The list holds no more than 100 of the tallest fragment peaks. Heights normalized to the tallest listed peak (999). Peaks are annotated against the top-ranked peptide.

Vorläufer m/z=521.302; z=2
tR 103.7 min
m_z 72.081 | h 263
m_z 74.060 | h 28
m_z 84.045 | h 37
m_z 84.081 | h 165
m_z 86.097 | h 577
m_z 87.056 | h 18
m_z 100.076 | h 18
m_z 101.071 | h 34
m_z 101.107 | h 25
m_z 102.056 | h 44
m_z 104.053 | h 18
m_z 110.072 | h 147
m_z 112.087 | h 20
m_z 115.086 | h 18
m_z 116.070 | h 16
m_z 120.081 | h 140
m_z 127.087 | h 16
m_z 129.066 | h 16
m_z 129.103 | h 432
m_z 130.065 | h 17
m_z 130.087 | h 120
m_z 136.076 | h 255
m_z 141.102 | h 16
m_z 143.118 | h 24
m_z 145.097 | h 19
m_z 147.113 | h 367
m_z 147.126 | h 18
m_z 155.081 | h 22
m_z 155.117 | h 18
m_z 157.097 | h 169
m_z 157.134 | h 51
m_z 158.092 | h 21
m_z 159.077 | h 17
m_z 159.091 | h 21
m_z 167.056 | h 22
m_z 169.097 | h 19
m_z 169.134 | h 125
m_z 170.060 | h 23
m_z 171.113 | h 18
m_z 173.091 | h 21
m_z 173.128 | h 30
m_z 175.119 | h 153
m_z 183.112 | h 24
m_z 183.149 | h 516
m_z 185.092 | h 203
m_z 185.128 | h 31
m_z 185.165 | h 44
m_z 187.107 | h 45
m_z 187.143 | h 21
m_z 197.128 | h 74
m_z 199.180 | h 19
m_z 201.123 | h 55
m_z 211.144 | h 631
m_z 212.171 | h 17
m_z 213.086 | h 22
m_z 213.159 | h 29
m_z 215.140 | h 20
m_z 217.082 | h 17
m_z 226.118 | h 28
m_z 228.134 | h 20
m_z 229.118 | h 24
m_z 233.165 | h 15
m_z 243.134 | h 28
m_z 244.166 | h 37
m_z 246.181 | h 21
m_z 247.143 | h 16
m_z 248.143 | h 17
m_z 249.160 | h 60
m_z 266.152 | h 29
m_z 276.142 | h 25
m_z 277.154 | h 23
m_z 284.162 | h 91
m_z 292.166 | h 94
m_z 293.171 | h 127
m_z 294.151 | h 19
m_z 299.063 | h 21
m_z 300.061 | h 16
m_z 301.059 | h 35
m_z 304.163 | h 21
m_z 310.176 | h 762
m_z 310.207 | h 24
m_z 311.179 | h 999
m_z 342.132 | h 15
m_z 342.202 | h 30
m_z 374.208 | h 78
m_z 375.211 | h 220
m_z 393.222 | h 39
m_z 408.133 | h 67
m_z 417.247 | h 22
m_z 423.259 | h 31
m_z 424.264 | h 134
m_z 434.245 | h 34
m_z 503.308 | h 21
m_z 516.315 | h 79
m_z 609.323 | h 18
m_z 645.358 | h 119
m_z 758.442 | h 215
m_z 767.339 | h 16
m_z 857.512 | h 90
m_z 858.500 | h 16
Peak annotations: 72.08 imm(V), 84.05 imm(E-H2O), 86.10 imm(L/I), 102.06 imm(E), 112.09 imm(R-NH3), 157.10 a2, 158.09 y1-NH3, 175.12 y1, 185.09 b2, 266.15 b3-H2O, 284.16 b3, 304.16 y2, 342.20 int VLE, 417.25 y3, 516.32 y4, 645.36 y5, 758.44 y6, 857.51 y7
Interpretation: SPVLEVLER (99%)
Formula: C46H80N12O15
Protein: AIP3 domain-containing protein (C14F11.4, B3WFT8)
Position in protein: 324-332
Observed mass: 1040.589 Da
Order taken from the database: S1-P2

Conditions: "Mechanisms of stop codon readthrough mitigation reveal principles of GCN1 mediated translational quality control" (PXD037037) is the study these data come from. Organisms in this study: Caenorhabditis elegans and Homo sapiens. The protease used was trypsin. MS instrument: Q Exactive HF | fragmentation: HCD.